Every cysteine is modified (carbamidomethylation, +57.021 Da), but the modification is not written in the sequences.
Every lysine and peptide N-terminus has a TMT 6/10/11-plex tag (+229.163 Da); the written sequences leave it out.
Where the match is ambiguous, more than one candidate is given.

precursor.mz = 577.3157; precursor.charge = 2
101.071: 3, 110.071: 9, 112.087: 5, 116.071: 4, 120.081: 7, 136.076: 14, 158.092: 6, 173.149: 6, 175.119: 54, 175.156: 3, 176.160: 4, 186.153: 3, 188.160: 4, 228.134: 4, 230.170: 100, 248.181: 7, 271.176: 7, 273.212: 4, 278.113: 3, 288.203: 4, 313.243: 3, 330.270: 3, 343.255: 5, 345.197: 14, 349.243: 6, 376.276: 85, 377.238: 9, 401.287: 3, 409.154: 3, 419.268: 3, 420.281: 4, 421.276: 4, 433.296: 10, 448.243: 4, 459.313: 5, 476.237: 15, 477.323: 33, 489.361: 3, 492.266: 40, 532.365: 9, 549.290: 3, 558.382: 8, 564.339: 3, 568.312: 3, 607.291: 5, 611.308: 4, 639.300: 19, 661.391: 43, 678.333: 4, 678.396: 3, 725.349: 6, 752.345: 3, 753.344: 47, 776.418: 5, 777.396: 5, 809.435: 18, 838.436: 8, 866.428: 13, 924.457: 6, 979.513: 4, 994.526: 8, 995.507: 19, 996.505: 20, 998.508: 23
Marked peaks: R-NH3 immonium = 112.087 | Y immonium = 136.076 | y1-NH3 = 158.092 | y1 = 175.119 | intact tag = 230.170 | y2-NH3 = 271.176 | y2 = 288.203 | b1 = 345.197 | y3 = 401.287 | internal MYN = 409.154 | a2 = 448.243 | b2 = 476.237 | prec-H2O(2+) = 568.312 | a3 = 611.308 | b3 = 639.300 | y5 = 678.396 | a4 = 725.349 | b4 = 753.344 | y6 = 809.435 | a5 = 838.436 | b5 = 866.428 | b6 = 979.513
Candidate peptides:
* DMYNIIR [99%]
Modified residues: only the fixed ones | Calculated mass: 1152.6164 Da | Share of listed intensity explained: 45% | From protein: Holocytochrome c-type synthase (Hccs, D3ZL85) | Location: 152-158 | Protein's organism: Rattus norvegicus | Order not fixed by the main ion series: none

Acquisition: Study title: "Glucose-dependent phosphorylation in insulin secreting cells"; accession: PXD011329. Biological source: Rattus norvegicus. Sample conditions: strain: INS-1E; material: cell lysate; medium: Krebs-Ringer bicarbonate HEPES buffer; multiplexed conditions: high glucose 16.7 mM and low glucose 2.5 mM at 5, 30 and 60 min. The proteins had been digested by trypsin. The peptides were measured on LTQ Orbitrap Elite.